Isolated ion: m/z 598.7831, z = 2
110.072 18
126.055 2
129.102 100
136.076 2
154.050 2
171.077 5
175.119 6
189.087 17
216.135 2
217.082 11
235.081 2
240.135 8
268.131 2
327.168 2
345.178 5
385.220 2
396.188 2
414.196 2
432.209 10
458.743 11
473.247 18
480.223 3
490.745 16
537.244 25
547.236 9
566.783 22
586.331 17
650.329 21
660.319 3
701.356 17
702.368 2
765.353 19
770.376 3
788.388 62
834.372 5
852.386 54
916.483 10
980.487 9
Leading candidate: SEKSDLGGTM(ox)R 99%
Theoretical neutral mass: 1195.5503 Da | Bond coverage: 7 of 10 | Protein match: CTP synthase (pyrG, Q9KPC4) | Location: 430-440 | Taxon: Vibrio cholerae | Observed mass: 1195.552 Da | Order not fixed by the main ion series: S1-E2, G8-M10
Ion assignments:
110.072 18 ?
126.055 2 ?
129.102 100 ?
136.076 2 ?
154.050 2 ?
171.077 5 ?
175.119 6 y1
189.087 17 a2
216.135 2 int. KS
217.082 11 b2
235.081 2 ?
240.135 8 ?
268.131 2 ?
327.168 2 b3-H2O
345.178 5 b3
385.220 2 ?
396.188 2 ?
414.196 2 b4-H2O
432.209 10 b4
458.743 11 y9-CH4SO++
473.247 18 y5-CH4SO
480.223 3 y4
490.745 16 y9++
537.244 25 y5
547.236 9 b5
566.783 22 precursor-CH4SO++
586.331 17 y6-CH4SO
650.329 21 y6
660.319 3 b6
701.356 17 y7-CH4SO
702.368 2 ?
765.353 19 y7
770.376 3 ?
788.388 62 y8-CH4SO
834.372 5 y8-H2O
852.386 54 y8
916.483 10 y9-CH4SO
980.487 9 y9

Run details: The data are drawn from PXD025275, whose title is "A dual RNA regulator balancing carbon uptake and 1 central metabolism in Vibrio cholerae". Taxonomy: Vibrio cholerae O1 biovar El Tor str. N16961. Experimental condition: material: cell lysate immunoprecipitate; genotype: wild type with SPA-tagged vcdP over-expression plasmid; treatment: anti-FLAG pull-down; medium: LB; time: mid-log phase. The sample was digested using trypsin. Run on Q Exactive Plus, fragmented with HCD.